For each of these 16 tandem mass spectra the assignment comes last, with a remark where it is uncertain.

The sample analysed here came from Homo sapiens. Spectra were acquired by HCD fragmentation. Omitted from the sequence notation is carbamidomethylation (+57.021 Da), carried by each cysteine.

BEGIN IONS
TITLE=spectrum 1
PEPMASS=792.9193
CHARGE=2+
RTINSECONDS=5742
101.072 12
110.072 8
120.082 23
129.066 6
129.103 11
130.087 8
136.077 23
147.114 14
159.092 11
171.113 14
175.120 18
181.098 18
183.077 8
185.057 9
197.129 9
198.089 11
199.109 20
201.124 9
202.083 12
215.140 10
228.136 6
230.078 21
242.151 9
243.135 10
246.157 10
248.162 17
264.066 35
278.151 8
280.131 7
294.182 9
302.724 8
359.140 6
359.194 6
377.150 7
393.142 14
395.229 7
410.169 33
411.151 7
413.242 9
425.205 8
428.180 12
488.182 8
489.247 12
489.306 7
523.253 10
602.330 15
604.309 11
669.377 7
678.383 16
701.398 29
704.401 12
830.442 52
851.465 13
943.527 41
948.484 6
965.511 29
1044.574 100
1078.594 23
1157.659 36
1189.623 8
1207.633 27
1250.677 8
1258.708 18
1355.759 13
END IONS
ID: DNPTLTLEVLNEAR
Chance of being right: 99%
Error: +5.4 ppm
Annotation:
internal PT-CO	171.113
y(1)	175.120
internal PT-H2O	181.098
internal TL-H2O	197.129
internal PT	199.109
a(2)	202.083
internal TL	215.140
internal LN	228.136
b(2)	230.078
internal LE	243.135
y(2)	246.157
b(4)-H2O	410.169
b(4)-NH3	411.151
internal PTLT	413.242
b(4)	428.180
y(4)	489.247
b(5)-H2O	523.253
y(5)	602.330
y(12)-H2O(2+)	669.377
y(12)(2+)	678.383
y(6)	701.398
y(7)	830.442
y(8)	943.527
y(9)	1044.574
y(10)	1157.659
y(11)	1258.708
y(12)	1355.759

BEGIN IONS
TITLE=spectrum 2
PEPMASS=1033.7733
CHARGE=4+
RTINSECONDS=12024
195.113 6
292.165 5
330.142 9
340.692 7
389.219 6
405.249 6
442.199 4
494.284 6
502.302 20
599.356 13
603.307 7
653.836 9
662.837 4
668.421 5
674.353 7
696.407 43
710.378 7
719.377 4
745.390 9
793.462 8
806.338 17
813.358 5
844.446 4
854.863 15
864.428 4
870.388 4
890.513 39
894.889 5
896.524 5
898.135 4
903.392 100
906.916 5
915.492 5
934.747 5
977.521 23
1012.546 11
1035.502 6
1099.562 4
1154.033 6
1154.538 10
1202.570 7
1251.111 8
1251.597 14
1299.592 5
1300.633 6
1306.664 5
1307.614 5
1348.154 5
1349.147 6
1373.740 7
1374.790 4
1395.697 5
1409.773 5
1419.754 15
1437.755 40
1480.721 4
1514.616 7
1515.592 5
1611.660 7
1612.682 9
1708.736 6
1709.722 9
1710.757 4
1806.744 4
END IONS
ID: M(ox)AAHPLLNLPYSLPPPPPPPPLPPPPSSGDSNSHFGPYY
Chance of being right: 90%
Error: +9.7 ppm
Annotation:
internal PP	195.113
internal PPP	292.165
internal PPPP	389.219
internal LPPP	405.249
y(3)	442.199
internal PPPPL	502.302
internal PPPPPL	599.356
b(12)-H2O(2+)	653.836
b(12)(2+)	662.837
b(13)-H2O(2+)	710.378
b(13)(2+)	719.377
y(15)(2+)	806.338
y(16)(2+)	854.863
b(8)	864.428
y(7)	870.388
y(17)-NH3(2+)	894.889
y(17)(2+)	903.392
b(9)	977.521
y(22)(2+)	1154.033
y(22)(2+) iso1	1154.538
y(23)(2+)	1202.570
y(24)(2+)	1251.111
b(12)-H2O	1306.664
y(26)(2+)	1348.154
y(27)-H2O(2+)	1395.697
b(13)-H2O	1419.754
b(13)	1437.755
y(14)	1514.616
y(15)	1611.660
y(16)	1708.736

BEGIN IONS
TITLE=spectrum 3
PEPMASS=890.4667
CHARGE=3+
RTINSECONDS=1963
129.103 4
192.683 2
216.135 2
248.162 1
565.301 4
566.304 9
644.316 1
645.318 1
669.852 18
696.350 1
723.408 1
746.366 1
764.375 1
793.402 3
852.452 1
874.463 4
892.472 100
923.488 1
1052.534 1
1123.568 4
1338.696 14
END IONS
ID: VRARYEEIARSSKAEAEALYQTK
Chance of being right: 90%
Error: -5.6 ppm
Annotation:
y(1)-H2O	129.103
y(2)	248.162
y(12)(2+)	669.852
y(6)	723.408
y(7)	852.452
y(8)	923.488
y(9)	1052.534
y(10)	1123.568
y(12)	1338.696

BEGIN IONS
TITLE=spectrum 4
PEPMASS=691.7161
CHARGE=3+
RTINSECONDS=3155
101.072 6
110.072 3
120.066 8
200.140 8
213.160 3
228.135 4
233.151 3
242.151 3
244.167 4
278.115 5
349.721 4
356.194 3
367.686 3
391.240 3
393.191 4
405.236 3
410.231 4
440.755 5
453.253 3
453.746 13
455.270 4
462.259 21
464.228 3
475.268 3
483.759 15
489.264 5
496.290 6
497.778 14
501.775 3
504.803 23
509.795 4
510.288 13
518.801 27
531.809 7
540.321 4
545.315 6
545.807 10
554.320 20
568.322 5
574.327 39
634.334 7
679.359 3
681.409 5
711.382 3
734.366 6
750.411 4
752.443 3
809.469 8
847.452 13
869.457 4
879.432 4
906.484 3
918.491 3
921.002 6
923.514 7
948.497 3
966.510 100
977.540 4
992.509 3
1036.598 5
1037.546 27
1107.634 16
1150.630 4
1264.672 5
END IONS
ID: RKPADLQNLAPGTHPPFIT
Chance of being right: 99%
Error: +4.7 ppm
Annotation:
imm(Q)	101.072
imm(H)	110.072
y(1)	120.066
internal NL-CO	200.140
internal NL	228.135
y(2)	233.151
internal LQ	242.151
y(6)(2+)	356.194
internal PGTH	393.191
b(7)(2+)	405.236
b(8)-H2O(2+)	453.253
b(8)-NH3(2+)	453.746
internal PPFI	455.270
b(8)(2+)	462.259
y(9)(2+)	483.759
b(9)-H2O(2+)	509.795
b(9)-NH3(2+)	510.288
b(9)(2+)	518.801
b(10)-H2O(2+)	545.315
b(10)-NH3(2+)	545.807
b(10)(2+)	554.320
b(5)	568.322
y(5)	574.327
b(6)	681.409
y(6)	711.382
b(14)(2+)	750.411
b(7)	809.469
y(8)	869.457
b(8)-NH3	906.484
b(17)(2+)	921.002
b(8)	923.514
y(9)-H2O	948.497
y(9)	966.510
b(18)(2+)	977.540
b(9)	1036.598
y(10)	1037.546
b(10)	1107.634
y(11)	1150.630
y(12)	1264.672

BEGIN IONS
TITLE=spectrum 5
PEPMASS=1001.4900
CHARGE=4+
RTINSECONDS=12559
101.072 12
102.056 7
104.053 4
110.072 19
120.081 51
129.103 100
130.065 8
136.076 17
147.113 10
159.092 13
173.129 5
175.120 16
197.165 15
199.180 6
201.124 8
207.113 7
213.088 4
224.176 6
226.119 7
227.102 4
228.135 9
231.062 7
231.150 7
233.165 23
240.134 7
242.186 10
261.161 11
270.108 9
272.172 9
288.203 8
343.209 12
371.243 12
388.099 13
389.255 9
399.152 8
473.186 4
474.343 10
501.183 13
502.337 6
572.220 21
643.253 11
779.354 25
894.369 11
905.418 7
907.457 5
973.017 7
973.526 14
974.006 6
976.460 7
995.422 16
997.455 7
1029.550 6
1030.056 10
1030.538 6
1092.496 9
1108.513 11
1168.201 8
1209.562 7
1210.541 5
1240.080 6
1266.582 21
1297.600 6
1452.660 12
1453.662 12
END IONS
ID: KLFIGGLSFETTDDSLREHFEKWGTLTDCVVMRD
Chance of being right: 90%
Error: +0.4 ppm
Annotation:
imm(E)	102.056
imm(M)	104.053
imm(H)	110.072
imm(F)	120.081
imm(W)	159.092
b(2)-H2O	224.176
internal IGG	228.135
b(2)	242.186
b(3)-H2O	371.243
b(3)	389.255
a(4)	474.343
b(4)	502.337
y(6)	779.354
y(7)	894.369
y(8)	995.422
y(16)(2+)	997.455
y(9)	1108.513
y(10)	1209.562
y(20)(2+)	1240.080
y(11)	1266.582
y(21)(2+)	1297.600
y(12)	1452.660
y(12) iso1	1453.662

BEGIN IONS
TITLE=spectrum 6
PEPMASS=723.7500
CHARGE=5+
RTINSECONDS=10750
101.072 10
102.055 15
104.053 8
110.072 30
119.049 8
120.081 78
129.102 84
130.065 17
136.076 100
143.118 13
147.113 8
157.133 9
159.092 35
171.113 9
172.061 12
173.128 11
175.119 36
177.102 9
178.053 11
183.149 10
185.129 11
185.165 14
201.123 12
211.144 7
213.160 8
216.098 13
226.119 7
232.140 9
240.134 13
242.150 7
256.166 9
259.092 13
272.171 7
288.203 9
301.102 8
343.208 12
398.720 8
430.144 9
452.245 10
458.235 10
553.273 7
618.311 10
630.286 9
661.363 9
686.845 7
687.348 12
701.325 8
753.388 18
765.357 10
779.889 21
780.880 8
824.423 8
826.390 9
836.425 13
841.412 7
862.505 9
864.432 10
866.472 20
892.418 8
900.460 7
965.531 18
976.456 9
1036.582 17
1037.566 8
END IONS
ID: YPIEHGIITN(deam)WDDMEKIWHHSFYNELRVA
Chance of being right: 55%
Alternative assignments: YPIEHGIITNWDDMEKIWHHSFYNELRVA isolated at M+1 [5%]; none of these [40%]
The 1 Da shift has two readings: isotope or deamidation.
Annotation (first sequence):
imm(E)	102.055
imm(M)	104.053
imm(H)	110.072
imm(F)	120.081
imm(Y)	136.076
imm(W)	159.092
y(2)-H2O	171.113
y(11)(3+)	458.235
y(10)(2+)	618.311
y(11)(2+)	686.845
y(16)(3+)	687.348
y(12)(2+)	779.889
y(13)(2+)	836.425
y(14)(2+)	900.460

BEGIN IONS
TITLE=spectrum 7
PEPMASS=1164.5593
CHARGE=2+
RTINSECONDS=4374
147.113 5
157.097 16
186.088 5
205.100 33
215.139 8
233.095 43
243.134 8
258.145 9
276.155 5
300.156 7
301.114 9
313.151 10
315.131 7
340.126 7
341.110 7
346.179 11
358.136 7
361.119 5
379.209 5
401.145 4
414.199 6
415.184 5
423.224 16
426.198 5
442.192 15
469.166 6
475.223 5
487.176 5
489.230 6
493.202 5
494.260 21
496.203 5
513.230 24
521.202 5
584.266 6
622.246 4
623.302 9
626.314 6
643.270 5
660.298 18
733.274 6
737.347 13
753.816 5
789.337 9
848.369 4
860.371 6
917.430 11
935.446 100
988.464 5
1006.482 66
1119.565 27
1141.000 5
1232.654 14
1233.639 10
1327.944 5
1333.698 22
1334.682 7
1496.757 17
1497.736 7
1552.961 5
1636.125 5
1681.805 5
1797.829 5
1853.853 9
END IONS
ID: TMLEGN(deam)GQYTLLAPTNEAFEK
Chance of being right: 90%
Alternative assignments: TMLEGNGQ(deam)YTLLAPTNEAFEK [5%]
The fragments leave the site open.
Error: +2.1 ppm
Annotation (first sequence):
y(1)	147.113
internal GQ	186.088
a(2)	205.100
internal TL	215.139
b(2)	233.095
internal LE	243.134
y(2)-H2O	258.145
y(2)	276.155
internal LEG	300.156
internal N(deam)GQ	301.114
internal PTN	313.151
internal NEA	315.131
b(3)	346.179
internal GN(deam)GQ	358.136
internal LEGN(deam)	415.184
y(3)	423.224
internal PTNE	442.192
b(4)	475.223
y(4)	494.260
internal PTNEA	513.230
y(5)	623.302
internal PTNEAF	660.298
y(6)	737.347
y(8)-H2O	917.430
y(8)	935.446
y(9)-H2O	988.464
y(9)	1006.482
y(10)	1119.565
y(11)	1232.654
y(12)	1333.698
y(13)	1496.757

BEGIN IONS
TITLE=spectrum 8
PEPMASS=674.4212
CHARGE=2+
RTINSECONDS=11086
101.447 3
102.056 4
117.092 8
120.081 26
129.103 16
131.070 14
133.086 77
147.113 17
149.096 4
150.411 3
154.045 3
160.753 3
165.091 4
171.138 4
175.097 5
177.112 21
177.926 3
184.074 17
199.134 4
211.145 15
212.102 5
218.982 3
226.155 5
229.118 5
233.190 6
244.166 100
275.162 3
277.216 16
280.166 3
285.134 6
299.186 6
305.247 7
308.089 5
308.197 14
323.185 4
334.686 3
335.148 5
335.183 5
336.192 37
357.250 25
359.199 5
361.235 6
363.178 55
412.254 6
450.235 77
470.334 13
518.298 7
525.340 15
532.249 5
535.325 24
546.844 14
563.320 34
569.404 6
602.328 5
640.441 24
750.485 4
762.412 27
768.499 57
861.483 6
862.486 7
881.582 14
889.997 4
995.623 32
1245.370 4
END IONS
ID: (carb)-VLPNIQAVLLPK
Chance of being right: 99%
Error: -0.5 ppm
Annotation:
y(1)-H2O	129.103
y(1)	147.113
internal LP	211.145
internal PN	212.102
y(2)-H2O	226.155
y(2)	244.166
y(3)	357.250
internal IQAV	412.254
b(4)-NH3	450.235
y(4)	470.334
y(10)(2+)	546.844
b(5)-NH3	563.320
y(5)	569.404
y(6)	640.441
b(7)-NH3	762.412
y(7)	768.499
b(8)-NH3	861.483
y(8)	881.582
y(9)	995.623

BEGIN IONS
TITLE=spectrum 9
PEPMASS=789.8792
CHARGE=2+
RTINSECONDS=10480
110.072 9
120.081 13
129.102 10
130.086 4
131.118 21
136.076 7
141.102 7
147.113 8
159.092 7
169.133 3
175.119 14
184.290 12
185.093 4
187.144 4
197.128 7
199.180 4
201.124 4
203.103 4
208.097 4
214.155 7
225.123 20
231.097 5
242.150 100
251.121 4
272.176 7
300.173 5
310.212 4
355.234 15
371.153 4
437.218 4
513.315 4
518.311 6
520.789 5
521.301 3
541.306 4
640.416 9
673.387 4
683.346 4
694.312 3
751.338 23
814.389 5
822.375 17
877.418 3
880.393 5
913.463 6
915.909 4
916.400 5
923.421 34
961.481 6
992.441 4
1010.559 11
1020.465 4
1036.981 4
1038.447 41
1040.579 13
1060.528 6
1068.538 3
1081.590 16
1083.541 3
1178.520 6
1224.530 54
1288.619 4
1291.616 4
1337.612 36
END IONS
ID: LQIWDTAGQERFN(deam)
Chance of being right: 99%
Error: -2.3 ppm
Annotation:
imm(F)	120.081
imm(W)	159.092
a(2)	214.155
b(2)-NH3	225.123
b(2)	242.150
internal IW-CO	272.176
internal IW	300.173
b(3)	355.234
y(3)	437.218
y(5)	694.312
y(6)	751.338
y(7)	822.375
y(8)	923.421
y(9)	1038.447
y(10)	1224.530
y(11)	1337.612

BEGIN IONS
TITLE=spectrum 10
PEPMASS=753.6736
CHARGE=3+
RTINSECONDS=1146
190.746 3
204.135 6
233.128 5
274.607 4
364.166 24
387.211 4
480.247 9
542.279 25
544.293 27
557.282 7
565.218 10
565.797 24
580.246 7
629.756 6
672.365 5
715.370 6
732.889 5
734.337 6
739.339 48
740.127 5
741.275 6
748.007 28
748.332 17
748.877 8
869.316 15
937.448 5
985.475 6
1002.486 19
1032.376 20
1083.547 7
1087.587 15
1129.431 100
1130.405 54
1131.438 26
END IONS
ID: (carb)-HQRIHTGEKPYECSECGK
Chance of being right: 80%
Alternative assignments: (carb)-HQRLHTGEKPYECSECGK [10%]
These differ only by I and L, which have the same mass.
Annotation (first sequence):
y(2)	204.135
y(3)	364.166
b(9)-NH3(2+)	557.282
y(9)(2+)	565.218
b(9)(2+)	565.797
y(5)	580.246
b(5)	715.370
precursor-NH3(3+)	748.007
y(7)	869.316
b(8)	1002.486
y(8)	1032.376
y(9)	1129.431

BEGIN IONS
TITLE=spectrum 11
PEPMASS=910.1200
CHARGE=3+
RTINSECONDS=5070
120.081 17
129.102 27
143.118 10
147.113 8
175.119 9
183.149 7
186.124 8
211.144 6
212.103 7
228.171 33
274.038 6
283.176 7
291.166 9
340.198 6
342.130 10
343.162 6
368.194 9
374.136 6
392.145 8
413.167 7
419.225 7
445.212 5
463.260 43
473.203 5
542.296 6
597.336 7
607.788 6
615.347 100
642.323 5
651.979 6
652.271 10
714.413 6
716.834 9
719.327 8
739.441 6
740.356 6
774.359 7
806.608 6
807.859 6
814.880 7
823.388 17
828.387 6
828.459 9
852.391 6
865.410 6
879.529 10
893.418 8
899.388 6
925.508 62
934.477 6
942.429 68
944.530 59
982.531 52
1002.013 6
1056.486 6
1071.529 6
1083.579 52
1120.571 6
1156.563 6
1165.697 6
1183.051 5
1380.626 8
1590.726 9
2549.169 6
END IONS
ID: EFDVVEGEKGAEAANVTGPGGVPVQGSK
Chance of being right: 90%
Error: +1.1 ppm
Annotation:
imm(F)	120.081
y(1)-H2O	129.102
y(1)	147.113
internal KG	186.124
internal GPG	212.103
y(3)	291.166
internal AEAA	343.162
b(3)-H2O	374.136
b(3)	392.145
y(4)	419.225
y(10)(2+)	463.260
b(4)-H2O	473.203
y(12)(2+)	542.296
y(6)-H2O	597.336
y(6)	615.347
y(7)	714.413
b(14)(2+)	716.834
b(6)	719.327
b(16)-NH3(2+)	814.880
b(16)(2+)	823.388
y(9)	828.459
b(18)-H2O(2+)	893.418
y(10)	925.508
b(19)-NH3(2+)	942.429
y(11)	982.531
y(12)	1083.579

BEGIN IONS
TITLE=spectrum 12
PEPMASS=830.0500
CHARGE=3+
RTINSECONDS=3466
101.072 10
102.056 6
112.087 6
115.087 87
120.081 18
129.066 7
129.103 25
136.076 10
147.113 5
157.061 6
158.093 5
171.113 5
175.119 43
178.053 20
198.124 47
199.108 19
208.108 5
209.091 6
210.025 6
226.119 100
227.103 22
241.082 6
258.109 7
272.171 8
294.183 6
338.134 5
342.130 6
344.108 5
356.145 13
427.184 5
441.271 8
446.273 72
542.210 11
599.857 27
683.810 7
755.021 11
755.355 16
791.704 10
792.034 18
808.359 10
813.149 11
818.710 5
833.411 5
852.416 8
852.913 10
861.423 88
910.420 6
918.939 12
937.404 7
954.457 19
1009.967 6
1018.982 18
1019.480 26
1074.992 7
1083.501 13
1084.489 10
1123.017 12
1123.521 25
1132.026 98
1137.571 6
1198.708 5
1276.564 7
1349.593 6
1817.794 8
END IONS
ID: PQPEEADGGLKSWRESCDSALR
Chance of being right: 90%
Error: -6.7 ppm
Annotation:
imm(Q)	101.072
imm(E)	102.056
imm(R-NH3)	112.087
y(1)-NH3	158.093
internal GL	171.113
y(1)	175.119
a(2)	198.124
internal PE-CO	199.108
b(2)-H2O	208.108
b(2)-NH3	209.091
b(2)	226.119
internal PE	227.103
internal PEE-H2O	338.134
internal PEE	356.145
internal PEEA	427.184
y(4)	446.273
internal PEEAD	542.210
y(11)(2+)	683.810
y(20)(3+)	755.021
y(20)(3+) iso1	755.355
y(7)	808.359
y(15)-H2O(2+)	852.416
y(15)-NH3(2+)	852.913
y(15)(2+)	861.423
y(16)-NH3(2+)	910.420
y(16)(2+)	918.939
y(8)	937.404
y(17)(2+)	954.457
y(18)-H2O(2+)	1009.967
y(18)(2+)	1018.982
y(18)(2+) iso1	1019.480
y(19)-NH3(2+)	1074.992
y(19)(2+)	1083.501
y(20)-H2O(2+)	1123.017
y(20)-NH3(2+)	1123.521
y(20)(2+)	1132.026
y(11)-NH3	1349.593

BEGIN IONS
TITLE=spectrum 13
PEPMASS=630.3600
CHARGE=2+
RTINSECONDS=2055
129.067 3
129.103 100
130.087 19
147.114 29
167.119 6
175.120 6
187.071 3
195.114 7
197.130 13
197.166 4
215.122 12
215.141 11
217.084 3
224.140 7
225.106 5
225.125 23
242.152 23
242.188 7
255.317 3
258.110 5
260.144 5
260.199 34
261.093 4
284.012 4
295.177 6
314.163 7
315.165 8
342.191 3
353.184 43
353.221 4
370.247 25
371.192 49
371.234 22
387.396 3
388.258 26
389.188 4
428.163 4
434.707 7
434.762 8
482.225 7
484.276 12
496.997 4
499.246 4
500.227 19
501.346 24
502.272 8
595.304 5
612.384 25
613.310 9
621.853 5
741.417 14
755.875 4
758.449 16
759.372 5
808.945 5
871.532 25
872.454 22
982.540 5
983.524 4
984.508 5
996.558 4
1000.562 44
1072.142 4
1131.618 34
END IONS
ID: KMELQEIQLK
Chance of being right: 50%
Alternative assignments: KMEIQEIQLK [50%]
These differ only by I and L, which have the same mass.
Annotation (first sequence):
y(1)-H2O	129.103
y(1)-NH3	130.087
y(1)	147.114
internal LQ	242.152
y(2)-H2O	242.188
internal QE	258.110
b(2)	260.144
y(2)	260.199
internal ME	261.093
y(3)-H2O	370.247
b(6)-H2O(2+)	371.192
y(3)-NH3	371.234
y(3)	388.258
b(3)	389.188
internal LQEI	484.276
y(4)	501.346
b(4)	502.272
y(5)-H2O	612.384
b(5)-NH3	613.310
precursor-NH3(2+)	621.853
y(6)-NH3	741.417
y(6)	758.449
b(6)	759.372
y(7)	871.532
b(7)	872.454
y(8)	1000.562
y(9)	1131.618

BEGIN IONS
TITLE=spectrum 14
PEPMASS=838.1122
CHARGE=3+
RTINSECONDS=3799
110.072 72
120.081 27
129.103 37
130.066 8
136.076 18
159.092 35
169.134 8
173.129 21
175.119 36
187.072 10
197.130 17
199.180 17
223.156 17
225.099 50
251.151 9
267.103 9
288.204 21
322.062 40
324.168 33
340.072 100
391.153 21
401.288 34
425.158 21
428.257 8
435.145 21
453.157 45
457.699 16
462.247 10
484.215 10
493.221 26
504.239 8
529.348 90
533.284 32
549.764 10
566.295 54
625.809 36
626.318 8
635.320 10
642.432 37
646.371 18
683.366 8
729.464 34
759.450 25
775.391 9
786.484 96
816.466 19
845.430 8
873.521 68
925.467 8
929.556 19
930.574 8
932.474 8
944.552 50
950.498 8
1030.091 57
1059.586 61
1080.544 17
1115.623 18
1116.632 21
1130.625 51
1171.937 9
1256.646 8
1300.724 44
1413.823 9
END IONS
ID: (carb)-CHIPVAGHALLGLADASGSIQLLR
Chance of being right: 90%
Error: -9.2 ppm
Annotation:
imm(H)	110.072
internal PV-CO	169.134
y(1)	175.119
internal AD	187.072
internal PV	197.130
internal HI-CO	223.156
internal HI	251.151
y(2)	288.204
y(3)	401.288
y(8)-H2O(2+)	428.257
internal PVAGH	462.247
y(4)	529.348
internal PVAGHA	533.284
b(12)-H2O(2+)	626.318
y(5)	642.432
y(6)	729.464
y(7)	786.484
y(8)	873.521
y(9)	944.552
y(21)(2+)	1030.091
y(10)	1059.586
y(11)	1130.625
y(13)	1300.724
y(14)	1413.823

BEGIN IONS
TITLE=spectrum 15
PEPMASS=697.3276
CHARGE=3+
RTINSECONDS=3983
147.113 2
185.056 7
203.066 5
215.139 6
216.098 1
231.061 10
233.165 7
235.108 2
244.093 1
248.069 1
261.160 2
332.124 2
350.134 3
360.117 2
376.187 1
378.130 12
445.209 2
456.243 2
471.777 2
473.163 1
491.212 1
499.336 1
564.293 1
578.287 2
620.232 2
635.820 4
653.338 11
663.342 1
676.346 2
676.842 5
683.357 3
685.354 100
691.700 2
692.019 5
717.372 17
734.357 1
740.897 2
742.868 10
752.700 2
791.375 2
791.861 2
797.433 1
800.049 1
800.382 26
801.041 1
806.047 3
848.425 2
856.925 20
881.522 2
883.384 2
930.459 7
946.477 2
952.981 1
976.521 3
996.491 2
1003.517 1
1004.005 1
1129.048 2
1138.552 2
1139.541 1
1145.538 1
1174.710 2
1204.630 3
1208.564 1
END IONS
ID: DDFLDDPGLRNDTRNMPV
Chance of being right: 90%
Error: +3.6 ppm
Annotation:
a(2)	203.066
y(2)	215.139
b(2)	231.061
internal FL-CO	233.165
internal FL	261.160
a(3)	350.134
b(3)-H2O	360.117
internal DFL	376.187
b(3)	378.130
b(4)	491.212
internal PGLRND	653.338
y(12)-H2O(2+)	676.346
y(12)-NH3(2+)	676.842
y(12)(2+)	685.354
y(6)	717.372
y(13)-NH3(2+)	734.357
y(13)(2+)	742.868
y(14)-H2O(2+)	791.375
y(14)-NH3(2+)	791.861
y(14)(2+)	800.382
y(15)(2+)	856.925
y(16)(2+)	930.459

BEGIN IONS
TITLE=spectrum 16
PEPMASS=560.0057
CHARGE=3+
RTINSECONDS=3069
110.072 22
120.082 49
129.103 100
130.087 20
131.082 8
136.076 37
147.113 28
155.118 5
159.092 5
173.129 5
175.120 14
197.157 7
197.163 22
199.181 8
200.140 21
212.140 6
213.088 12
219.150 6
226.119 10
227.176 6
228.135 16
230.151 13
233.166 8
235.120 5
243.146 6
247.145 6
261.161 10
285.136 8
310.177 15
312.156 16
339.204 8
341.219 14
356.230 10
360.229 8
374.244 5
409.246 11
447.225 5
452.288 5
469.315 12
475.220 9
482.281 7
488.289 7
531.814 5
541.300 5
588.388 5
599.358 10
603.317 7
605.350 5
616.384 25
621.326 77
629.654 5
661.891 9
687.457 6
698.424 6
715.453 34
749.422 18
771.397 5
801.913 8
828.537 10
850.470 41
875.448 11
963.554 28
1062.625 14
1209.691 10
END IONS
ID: KNILFVITKPDVYK
Chance of being right: 99%
Error: +5.2 ppm
Annotation:
imm(F)	120.082
y(1)-H2O	129.103
y(1)-NH3	130.087
imm(Y)	136.076
y(1)	147.113
internal IL-CO	199.181
internal NI-CO	200.140
internal TK-H2O	212.140
internal PD	213.088
internal FV-CO	219.150
b(2)-NH3	226.119
internal IL	227.176
internal NI	228.135
internal TK	230.151
internal LF-CO	233.166
b(2)	243.146
internal FV	247.145
internal LF	261.161
y(2)	310.177
internal PDV	312.156
b(3)-NH3	339.204
internal NIL	341.219
b(3)	356.230
internal LFV	360.229
internal ILF	374.244
y(3)	409.246
b(4)-NH3	452.288
b(4)	469.315
internal PDVY	475.220
y(8)(2+)	482.281
internal NILF	488.289
y(9)(2+)	531.814
a(5)	588.388
b(5)-NH3	599.358
y(5)-H2O	603.317
y(10)(2+)	605.350
b(5)	616.384
y(5)	621.326
y(11)(2+)	661.891
a(6)	687.457
b(6)-NH3	698.424
b(6)	715.453
y(6)	749.422
b(7)	828.537
y(7)	850.470
y(8)	963.554
y(9)	1062.625
y(10)	1209.691